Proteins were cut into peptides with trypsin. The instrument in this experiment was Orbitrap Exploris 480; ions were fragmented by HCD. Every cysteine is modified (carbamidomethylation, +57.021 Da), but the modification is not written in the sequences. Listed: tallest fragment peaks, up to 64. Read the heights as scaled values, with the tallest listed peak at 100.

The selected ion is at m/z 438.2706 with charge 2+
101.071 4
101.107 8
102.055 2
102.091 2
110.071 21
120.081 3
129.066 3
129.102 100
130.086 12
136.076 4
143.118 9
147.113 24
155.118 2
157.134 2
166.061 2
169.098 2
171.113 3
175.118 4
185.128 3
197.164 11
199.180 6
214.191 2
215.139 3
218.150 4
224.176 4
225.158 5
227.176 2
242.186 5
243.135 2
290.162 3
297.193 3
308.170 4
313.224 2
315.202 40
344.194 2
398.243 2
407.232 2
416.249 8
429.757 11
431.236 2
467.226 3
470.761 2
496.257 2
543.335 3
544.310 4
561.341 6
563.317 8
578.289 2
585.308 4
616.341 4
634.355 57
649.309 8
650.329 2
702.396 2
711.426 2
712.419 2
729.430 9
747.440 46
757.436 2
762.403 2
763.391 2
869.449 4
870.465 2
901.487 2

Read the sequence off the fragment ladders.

With m/z 438.2706 and charge 2+, the precursor has a neutral mass of 874.527 Da.

y series, C-terminal residue first, counted from water plus a proton (19.018):
y1 147.113: +128.095 = K
y2 218.150: +71.037 = A
y3 315.202: +97.052 = P
y4 416.249: +101.047 = T
y5 563.317: +147.068 = F
y6 634.355: +71.038 = A
y7 747.440: +113.085 = L/I
MH+ minus the last y ion: 128.09 = K

The b series goes from the N-terminus, and its starting value is a proton (1.007):
b2 242.186: +241.179 = a mass that would fit K + L/I
b3 313.224: +71.038 = A
b5 561.341: +248.117 = a mass that would fit F + T
b7 729.430: +168.089 = a mass that would fit A + P
From the final b ion to the whole peptide (MH+ minus water): 128.09 = K

Calculated mass 874.528 Da; matched peptide KLAFTPAK. Telling L from I takes more than these masses.

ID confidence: almost certain, 99%
Peak labels: 129.10 is y1-H2O, 634.36 is y6, 747.44 is y7, 315.20 is y3, 147.11 is y1, 130.09 is y1-NH3, 429.76 is prec-NH3²⁺, 729.43 is b7, 101.11 is a1, 563.32 is y5, 416.25 is y4, 561.34 is b5, 225.16 is b2-NH3, 242.19 is b2, 218.15 is y2, 224.18 is b2-H2O, 616.34 is y6-H2O, 544.31 is b5-NH3, 185.13 is int(LA), 120.08 is immonium F, 297.19 is y3-H2O, 543.34 is b5-H2O, 157.13 is int(LA-CO), 398.24 is y4-H2O, 313.22 is b3, 169.10 is int(PA), 711.43 is b7-H2O, 214.19 is a2